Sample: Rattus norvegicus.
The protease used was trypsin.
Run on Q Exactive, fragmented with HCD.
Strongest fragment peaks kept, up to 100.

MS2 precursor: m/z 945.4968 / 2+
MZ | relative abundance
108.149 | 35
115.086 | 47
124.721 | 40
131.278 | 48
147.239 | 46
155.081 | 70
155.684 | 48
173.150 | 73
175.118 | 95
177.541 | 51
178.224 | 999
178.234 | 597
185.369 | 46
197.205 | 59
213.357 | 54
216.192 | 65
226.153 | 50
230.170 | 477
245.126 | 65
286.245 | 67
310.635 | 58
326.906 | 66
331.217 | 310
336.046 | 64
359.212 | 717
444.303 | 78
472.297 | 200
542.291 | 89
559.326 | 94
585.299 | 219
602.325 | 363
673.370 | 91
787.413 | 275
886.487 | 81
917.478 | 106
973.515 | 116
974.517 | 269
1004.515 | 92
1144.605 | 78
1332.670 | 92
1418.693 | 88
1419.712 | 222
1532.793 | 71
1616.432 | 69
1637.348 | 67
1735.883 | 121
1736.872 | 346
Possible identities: {"[+229.1629]-EISGGNVSPFAPGVSSR": "99%"}
Modified residues: a TMT 6/10/11-plex tag on the N-terminus; Formula: C79[13C]4H133N22[15N]O27; Calculated monoisotopic mass: 1888.9846 Da; Intensity explained: 47%; Cleavages seen: 9 of 16; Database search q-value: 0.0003; Protein: HEAT repeat containing 5B (Heatr5b, A0ABK0LGW6); Position in protein: 1124-1140; Organism: Rattus norvegicus
Annotated peaks: 359.212 -> b1, 230.170 -> cleaved tag, 602.325 -> y6, 331.217 -> a1, 787.413 -> b6, 585.299 -> y6-NH3, 472.297 -> b2, 973.515 -> b8, 917.478 -> y9, 175.118 -> y1, 559.326 -> b3, 1004.515 -> y10, 673.370 -> b5, 1418.693 -> y15, 886.487 -> b7, 444.303 -> a2, 155.081 -> int(PG), 245.126 -> y2-NH3